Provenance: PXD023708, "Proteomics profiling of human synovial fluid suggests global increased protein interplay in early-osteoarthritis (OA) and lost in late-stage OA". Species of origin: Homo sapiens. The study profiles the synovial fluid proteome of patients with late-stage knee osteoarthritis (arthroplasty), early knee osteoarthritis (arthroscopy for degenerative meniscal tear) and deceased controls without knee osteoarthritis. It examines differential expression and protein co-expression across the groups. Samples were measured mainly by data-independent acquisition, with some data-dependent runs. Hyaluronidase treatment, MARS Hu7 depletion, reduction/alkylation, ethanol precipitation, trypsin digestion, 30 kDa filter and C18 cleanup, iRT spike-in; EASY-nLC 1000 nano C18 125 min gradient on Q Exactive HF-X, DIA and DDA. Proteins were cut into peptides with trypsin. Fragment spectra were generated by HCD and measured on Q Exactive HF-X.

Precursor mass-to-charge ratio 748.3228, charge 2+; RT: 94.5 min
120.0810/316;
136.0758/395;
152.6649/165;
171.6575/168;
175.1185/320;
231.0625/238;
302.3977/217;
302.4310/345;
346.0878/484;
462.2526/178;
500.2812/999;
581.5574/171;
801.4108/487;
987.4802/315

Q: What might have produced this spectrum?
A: DDDYWSVDPLDR (confidence 99%)

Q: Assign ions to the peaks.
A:
Y immonium 136.0758
y1 175.1185
b2 231.0625
b3 346.0878
y4 500.2812
y7 801.4108
y8 987.4802

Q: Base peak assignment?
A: m/z 500.2812 is assigned as y4, that is, the last 4 residues (PLDR), charge 1+.

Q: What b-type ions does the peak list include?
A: b2 and b3.

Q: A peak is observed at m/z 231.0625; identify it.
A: m/z 231.0625 = b2; the first 2 residues (DD), charge 1+.